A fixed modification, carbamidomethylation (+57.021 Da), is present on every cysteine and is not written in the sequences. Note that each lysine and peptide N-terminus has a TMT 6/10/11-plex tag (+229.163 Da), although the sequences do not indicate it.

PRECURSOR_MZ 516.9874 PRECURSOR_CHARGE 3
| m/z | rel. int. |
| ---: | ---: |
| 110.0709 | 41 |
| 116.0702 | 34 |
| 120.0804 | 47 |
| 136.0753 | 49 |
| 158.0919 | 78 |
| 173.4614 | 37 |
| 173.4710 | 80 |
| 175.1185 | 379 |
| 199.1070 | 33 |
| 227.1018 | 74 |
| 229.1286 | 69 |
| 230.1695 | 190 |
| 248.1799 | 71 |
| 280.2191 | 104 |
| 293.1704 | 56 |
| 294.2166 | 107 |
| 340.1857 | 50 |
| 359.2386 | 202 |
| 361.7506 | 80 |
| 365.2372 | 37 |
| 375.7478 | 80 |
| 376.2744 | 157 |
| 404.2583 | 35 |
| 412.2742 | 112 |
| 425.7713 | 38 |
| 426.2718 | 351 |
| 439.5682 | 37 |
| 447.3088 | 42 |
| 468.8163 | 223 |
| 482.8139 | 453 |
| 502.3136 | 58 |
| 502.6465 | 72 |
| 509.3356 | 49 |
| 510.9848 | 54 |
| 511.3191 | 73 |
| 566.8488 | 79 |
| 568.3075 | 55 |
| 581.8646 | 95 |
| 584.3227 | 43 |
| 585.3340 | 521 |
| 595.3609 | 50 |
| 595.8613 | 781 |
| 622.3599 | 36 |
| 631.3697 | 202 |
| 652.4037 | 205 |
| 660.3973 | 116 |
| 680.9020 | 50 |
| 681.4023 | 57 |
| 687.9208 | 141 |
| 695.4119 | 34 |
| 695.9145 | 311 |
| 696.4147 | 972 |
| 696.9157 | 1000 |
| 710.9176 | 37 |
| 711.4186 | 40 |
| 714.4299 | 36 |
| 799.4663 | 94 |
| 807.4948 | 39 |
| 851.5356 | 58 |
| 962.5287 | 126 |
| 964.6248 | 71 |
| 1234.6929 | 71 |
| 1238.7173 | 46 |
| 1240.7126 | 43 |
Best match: KYTIPELAR (0.99)
Mass error: -2.4 ppm
Bond coverage: 7 of 8
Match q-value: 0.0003
Source protein: Aconitate hydratase, mitochondrial (CTHT_0062780, G0SE79)
Residues: 665-673
Taxon: Chaetomium thermophilum
Explained peaks: 136.0753 [imm(Y)] | 158.0919 [y1-NH3] | 175.1185 [y1] | 199.1070 [PE-CO internal] | 227.1018 [PE internal] | 229.1286 [y2-NH3] | 230.1695 [cleaved tag] | 293.1704 [y5^2] | 294.2166 [b1^2] | 340.1857 [IPE internal] | 359.2386 [y3] | 375.7478 [b2^2] | 426.2718 [b3^2] | 482.8139 [b4^2] | 510.9848 [precursor-H2O^3] | 511.3191 [precursor-H2O^3 isotope] | 568.3075 [y5-NH3] | 585.3340 [y5] | 595.8613 [b6^2] | 652.4037 [b7^2] | 687.9208 [b8^2] | 799.4663 [y7] | 851.5356 [b3] | 962.5287 [y8] | 964.6248 [b4]

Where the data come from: The biological material was derived from Thermochaetoides thermophila. Enzyme: trypsin. Instrument: Q Exactive Plus, HCD.